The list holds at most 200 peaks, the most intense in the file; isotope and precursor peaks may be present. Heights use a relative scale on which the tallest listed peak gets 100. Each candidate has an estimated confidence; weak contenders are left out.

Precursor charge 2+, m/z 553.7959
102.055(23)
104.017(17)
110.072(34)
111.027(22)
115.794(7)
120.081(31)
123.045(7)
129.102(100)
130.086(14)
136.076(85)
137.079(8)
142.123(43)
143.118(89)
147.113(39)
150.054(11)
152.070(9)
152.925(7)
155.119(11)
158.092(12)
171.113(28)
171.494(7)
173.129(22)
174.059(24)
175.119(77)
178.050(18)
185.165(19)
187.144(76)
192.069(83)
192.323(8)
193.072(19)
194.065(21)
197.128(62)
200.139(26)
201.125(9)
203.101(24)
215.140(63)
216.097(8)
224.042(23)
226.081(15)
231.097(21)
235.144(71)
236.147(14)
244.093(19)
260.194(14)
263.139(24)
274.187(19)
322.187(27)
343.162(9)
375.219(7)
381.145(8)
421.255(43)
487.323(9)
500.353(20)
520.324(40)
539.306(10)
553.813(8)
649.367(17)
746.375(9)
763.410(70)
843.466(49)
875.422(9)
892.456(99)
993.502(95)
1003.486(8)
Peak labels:
- y1, 175.119
- y2, 322.187
- y3, 421.255
- y4, 520.324
- y5, 649.367
- y6, 763.410
- y7, 892.456
- y8, 993.502
- b2, 215.140
- y1-NH3, 158.092
- y6-NH3, 746.375
- y7-NH3, 875.422
- b2-H2O, 197.128
- a2, 187.144
- internal NEV, 343.162
- immonium E, 102.055
- immonium F, 120.081
Sequences that fit:
* ITENEVVFR | very high
Monoisotopic mass: 1105.5768 Da; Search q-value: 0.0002; Source protein: Bacilliredoxin reductase Bdr (bdr, P50736); Observed mass: 1105.577 Da

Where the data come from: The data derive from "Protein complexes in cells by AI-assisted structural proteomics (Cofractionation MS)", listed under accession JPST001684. This one is from Bacillus subtilis subsp. subtilis str. 168. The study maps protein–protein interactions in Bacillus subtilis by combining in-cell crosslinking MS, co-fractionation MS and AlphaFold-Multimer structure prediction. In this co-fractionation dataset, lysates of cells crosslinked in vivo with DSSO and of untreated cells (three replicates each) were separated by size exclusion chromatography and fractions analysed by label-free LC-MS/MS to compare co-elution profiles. For digestion, trypsin was used. Spectrometer: Q Exactive.